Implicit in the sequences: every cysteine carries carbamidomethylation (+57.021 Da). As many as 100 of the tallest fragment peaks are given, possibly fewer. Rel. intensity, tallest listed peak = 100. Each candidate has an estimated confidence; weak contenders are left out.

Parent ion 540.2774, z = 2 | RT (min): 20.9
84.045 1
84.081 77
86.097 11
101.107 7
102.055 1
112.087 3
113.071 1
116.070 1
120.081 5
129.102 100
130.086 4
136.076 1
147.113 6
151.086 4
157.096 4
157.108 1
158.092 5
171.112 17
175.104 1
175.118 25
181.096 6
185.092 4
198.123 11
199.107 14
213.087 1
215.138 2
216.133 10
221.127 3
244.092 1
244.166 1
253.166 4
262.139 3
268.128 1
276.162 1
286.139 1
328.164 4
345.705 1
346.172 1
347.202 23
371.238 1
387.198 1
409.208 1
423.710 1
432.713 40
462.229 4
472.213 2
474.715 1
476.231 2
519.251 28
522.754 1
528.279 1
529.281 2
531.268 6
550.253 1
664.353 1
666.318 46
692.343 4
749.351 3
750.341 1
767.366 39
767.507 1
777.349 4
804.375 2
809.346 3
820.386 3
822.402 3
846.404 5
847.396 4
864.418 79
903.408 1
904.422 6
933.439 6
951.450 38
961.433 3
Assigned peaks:
- y1, 175.118
- y2, 276.162
- y3, 347.202
- y4, 462.229
- y5, 519.251
- y6, 666.318
- y7, 767.366
- y8, 864.418
- y8^2, 432.713
- y9, 951.450
- y9^2, 476.231
- b2, 216.133
- y1-H2O, 157.108
- y1-NH3, 158.092
- y7-H2O, 749.351
- y7-NH3, 750.341
- y8-H2O, 846.404
- y8-NH3, 847.396
- y8-H2O^2, 423.710
- y9-H2O, 933.439
- b2-H2O, 198.123
- b2-NH3, 199.107
- a1, 101.107
- parent-H2O^2, 531.268
- internal SP-CO, 157.096
- internal SP, 185.092
- internal GDA, 244.092
- internal SPT-H2O, 268.128
- internal SPT, 286.139
- internal PTF-H2O, 328.164
- internal PTF, 346.172
- imm. K-NH3, 84.081
- imm. R-NH3, 112.087
- imm. F, 120.081
Match: KSPTFGDATR
Est. probability: 99%
Modified residues: none
Elemental formula: C46H74N14O16
Error: -0.4 ppm
Explained intensity: 70%
Bonds covered: 9 of 9
Protein's organism: Mytilus edulis

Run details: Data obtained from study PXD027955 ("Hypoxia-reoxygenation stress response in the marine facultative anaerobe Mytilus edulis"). This one is from Mytilus edulis. Sample conditions: material: digestive gland mitochondria; extract: phosphoprotein enrichment; treatment: hypoxia-reoxygenation (10 min anoxia, 15 min reoxygenation). Digestion protease: trypsin. Instrument of acquisition: Q Exactive.